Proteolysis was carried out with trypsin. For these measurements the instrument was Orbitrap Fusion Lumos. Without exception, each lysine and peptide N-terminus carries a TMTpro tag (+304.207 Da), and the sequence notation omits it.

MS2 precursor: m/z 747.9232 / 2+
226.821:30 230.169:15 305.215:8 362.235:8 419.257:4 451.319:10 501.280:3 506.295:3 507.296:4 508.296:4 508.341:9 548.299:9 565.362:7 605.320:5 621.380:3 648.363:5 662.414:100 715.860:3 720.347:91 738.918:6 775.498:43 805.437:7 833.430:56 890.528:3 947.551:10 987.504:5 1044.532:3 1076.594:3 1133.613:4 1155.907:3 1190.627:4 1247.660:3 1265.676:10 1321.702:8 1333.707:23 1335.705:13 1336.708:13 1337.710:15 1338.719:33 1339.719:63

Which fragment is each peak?
y1 +K = 451.319 | y2 +G = 508.341 | y3 +G = 565.362 | y4 +P = 662.414 | y5 +L = 775.498 | y6 +D = 890.528 | y7 +G = 947.551 | y8 +E = 1076.594 | y9 +G = 1133.613 | b1 +G = 362.235 | b2 +G = 419.257 | b3 +E = 548.299 | b4 +G = 605.320 | b5 +D = 720.347 | b6 +L = 833.430 | b8 +PG = 987.504 | b9 +G = 1044.532 | a6 = 805.437 | precursor-H2O²⁺ = 738.918 | intact tag = 305.215

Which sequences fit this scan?
GGEGDLPGGK
Match probability: 0.99

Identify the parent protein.
Uncharacterized protein (Bd2058, Q6MLF3), residues 492 to 501.

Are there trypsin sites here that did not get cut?
Missed cleavages: none.

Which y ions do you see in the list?
y1, y2, y3, y4, y5, y6, y7, y8 and y9.

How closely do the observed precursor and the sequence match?
-1.1 ppm, based on a calculated m/z of 747.9240.